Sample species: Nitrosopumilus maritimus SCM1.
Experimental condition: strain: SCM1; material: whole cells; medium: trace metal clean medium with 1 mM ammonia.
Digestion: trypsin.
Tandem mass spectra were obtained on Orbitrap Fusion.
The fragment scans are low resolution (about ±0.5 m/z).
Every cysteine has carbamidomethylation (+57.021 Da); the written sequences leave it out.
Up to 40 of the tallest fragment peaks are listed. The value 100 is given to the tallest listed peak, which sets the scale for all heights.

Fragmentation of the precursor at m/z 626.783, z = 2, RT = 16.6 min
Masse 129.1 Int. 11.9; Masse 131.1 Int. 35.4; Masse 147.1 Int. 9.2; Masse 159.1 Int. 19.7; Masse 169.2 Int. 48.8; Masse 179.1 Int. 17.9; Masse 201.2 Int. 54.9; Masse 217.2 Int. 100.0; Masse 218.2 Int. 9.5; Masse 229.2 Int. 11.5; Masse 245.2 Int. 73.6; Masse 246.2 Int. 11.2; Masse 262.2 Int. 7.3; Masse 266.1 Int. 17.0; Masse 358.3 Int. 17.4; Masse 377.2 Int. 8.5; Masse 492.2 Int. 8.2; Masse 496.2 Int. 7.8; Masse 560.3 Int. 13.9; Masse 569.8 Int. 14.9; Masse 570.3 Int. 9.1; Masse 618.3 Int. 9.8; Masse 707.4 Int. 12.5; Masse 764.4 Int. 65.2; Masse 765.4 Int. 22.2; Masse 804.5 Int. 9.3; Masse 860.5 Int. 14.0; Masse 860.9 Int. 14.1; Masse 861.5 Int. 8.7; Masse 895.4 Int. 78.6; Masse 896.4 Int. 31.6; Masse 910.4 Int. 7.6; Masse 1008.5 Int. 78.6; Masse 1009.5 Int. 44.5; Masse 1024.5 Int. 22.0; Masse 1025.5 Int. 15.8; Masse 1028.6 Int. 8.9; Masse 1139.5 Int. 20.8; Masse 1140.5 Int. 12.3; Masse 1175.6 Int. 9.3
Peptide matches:
1. IMIMGNTDDDK | confident, 99%
Elemental formula: C50H85N13O20S2
Calculated monoisotopic mass: 1251.5475 Da
Backbone bonds with an ion: 9 of 10
Ion assignments: y1-H2O at 129.1, y1 at 147.1, a2 at 217.2, b2 at 245.2, y2 at 262.2, b3 at 358.3, y3 at 377.2, y4 at 492.2, y10 2+ at 570.3, y6 at 707.4, y7 at 764.4, y7 13C at 765.4, y8 at 895.4, y8 13C at 896.4, y9 at 1008.5, y9 13C at 1009.5, y10 at 1139.5, y10 13C at 1140.5